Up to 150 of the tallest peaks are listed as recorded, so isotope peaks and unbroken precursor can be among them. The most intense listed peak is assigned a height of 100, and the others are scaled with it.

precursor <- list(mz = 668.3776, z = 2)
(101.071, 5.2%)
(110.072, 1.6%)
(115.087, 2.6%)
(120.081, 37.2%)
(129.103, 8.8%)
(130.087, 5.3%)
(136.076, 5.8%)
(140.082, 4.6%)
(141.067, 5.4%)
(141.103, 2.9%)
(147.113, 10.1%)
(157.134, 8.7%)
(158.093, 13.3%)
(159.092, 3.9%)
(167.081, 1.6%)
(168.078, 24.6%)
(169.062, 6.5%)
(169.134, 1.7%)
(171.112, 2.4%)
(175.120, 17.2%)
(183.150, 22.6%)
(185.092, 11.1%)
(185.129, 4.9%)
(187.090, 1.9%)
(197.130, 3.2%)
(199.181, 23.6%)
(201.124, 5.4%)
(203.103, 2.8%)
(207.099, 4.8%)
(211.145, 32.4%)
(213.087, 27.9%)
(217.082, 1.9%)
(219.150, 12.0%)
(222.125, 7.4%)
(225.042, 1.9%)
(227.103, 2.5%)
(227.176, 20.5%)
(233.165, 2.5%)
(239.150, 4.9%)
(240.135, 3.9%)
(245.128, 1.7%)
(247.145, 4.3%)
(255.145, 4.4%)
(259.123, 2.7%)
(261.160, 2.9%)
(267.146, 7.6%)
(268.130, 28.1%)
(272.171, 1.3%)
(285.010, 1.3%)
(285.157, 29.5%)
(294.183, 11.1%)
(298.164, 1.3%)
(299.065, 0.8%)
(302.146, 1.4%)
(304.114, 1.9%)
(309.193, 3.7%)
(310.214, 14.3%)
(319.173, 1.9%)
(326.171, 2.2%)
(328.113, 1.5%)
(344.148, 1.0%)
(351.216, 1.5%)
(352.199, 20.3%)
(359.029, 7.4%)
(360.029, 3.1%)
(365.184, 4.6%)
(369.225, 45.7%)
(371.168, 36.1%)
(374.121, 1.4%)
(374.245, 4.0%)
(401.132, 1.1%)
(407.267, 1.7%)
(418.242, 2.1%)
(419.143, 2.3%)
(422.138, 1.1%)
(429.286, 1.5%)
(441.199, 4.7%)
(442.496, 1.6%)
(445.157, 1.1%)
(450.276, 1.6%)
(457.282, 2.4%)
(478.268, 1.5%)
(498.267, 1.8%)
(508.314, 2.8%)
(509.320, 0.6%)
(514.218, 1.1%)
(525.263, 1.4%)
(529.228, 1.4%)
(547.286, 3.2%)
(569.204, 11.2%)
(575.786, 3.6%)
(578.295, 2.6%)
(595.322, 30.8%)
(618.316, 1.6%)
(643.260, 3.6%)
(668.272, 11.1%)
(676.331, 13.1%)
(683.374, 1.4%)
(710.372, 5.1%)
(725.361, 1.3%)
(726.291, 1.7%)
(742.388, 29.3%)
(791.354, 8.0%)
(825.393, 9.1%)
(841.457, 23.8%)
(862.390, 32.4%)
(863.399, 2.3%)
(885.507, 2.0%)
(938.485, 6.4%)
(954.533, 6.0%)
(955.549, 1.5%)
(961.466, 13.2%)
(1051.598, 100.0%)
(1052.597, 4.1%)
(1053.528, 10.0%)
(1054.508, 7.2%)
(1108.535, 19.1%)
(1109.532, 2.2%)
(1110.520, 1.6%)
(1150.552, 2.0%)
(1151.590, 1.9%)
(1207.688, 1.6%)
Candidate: QGVPLVFPEPPR, confident, 99%
Molecular formula: C63H98N16O16; Observed mass: 1334.741 Da; Order not shown by the fragments: G2-V3
Peak annotations: {"175.120": "y1", "272.171": "y2", "369.225": "y3", "498.267": "y4", "595.322": "y5", "742.388": "y6", "841.457": "y7", "954.533": "y8", "1051.598": "y9", "1207.688": "y11", "285.157": "b3", "255.145": "y2-17", "351.216": "y3-18", "352.199": "y3-17", "578.295": "y5-17", "725.361": "y6-17", "168.078": "b2-18", "169.062": "b2-17", "267.146": "b3-18", "268.130": "b3-17", "365.184": "b4-17", "478.268": "b5-17", "101.071": "a1", "158.093": "a2", "169.134": "internal VP-28", "183.150": "internal PL-28", "197.130": "internal VP", "211.145": "internal PL", "219.150": "internal VF-28", "227.103": "internal PE", "245.128": "internal FP", "247.145": "internal VF", "310.214": "internal VPL", "457.282": "internal PLVF", "683.374": "internal PLVFPE", "120.081": "immonium F", "1052.597": "y9 13C"}
Looks chimeric with: IAPDLDSDTLFK (2+), giving y1 147.113, b2 185.129, y2 294.183, y3 407.267, y4 508.314, y6 710.372, y8 938.485

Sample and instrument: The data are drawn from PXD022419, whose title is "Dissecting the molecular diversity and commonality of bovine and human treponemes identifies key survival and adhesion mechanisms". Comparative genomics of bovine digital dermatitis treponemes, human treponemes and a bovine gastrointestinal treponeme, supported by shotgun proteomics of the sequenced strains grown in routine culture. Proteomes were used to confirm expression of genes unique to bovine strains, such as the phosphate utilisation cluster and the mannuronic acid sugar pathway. Recorded for this sample: organism: Treponema sp. T19; material: cell pellet. The protein sample was treated with trypsin for digestion. The mass spectrometer used for acquisition was Q Exactive.